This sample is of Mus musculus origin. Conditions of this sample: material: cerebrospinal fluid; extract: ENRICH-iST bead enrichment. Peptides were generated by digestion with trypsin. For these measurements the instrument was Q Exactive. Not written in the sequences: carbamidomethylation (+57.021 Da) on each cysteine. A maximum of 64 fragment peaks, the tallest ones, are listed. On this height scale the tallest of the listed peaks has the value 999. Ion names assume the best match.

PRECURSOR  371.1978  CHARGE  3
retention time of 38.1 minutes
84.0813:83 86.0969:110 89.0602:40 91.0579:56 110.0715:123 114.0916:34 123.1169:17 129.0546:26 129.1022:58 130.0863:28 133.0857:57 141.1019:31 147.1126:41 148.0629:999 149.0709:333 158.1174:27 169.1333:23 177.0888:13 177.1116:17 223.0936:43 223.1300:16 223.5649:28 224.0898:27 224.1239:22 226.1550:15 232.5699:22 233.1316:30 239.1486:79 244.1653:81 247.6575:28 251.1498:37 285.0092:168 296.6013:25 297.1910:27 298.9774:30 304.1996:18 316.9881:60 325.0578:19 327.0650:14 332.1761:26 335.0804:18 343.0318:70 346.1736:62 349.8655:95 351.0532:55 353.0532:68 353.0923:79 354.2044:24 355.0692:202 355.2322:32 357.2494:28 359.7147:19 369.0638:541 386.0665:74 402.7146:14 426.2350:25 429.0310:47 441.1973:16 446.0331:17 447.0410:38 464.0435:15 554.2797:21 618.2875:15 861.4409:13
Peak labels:
m/z 84.0813: immonium K-NH3
m/z 86.0969: immonium L/I
m/z 110.0715: immonium H
m/z 129.1022: y1-H2O+
m/z 130.0863: y1-NH3+
m/z 147.1126: y1+
m/z 226.1550: y2-H2O+
m/z 233.1316: a2+
m/z 244.1653: y2+
m/z 247.6575: y4++
m/z 304.1996: y5++
m/z 349.8655: p-CH4SO+++
m/z 357.2494: y3+
m/z 359.7147: y6-H2O++
m/z 426.2350: y7++
m/z 441.1973: b4-CH4SO+
m/z 554.2797: b5-CH4SO+
Match: M(+15.99)IDELHLPK 90%
Modifications: oxidation on M1; Molecular formula: C49H82N12O15S; Precursor error: -2.5 ppm; Protein match: Serine protease inhibitor A3N (Serpina3n, Q91WP6); Protein positions: 305-313; Order not shown by the fragments: M1-I2, D3-E4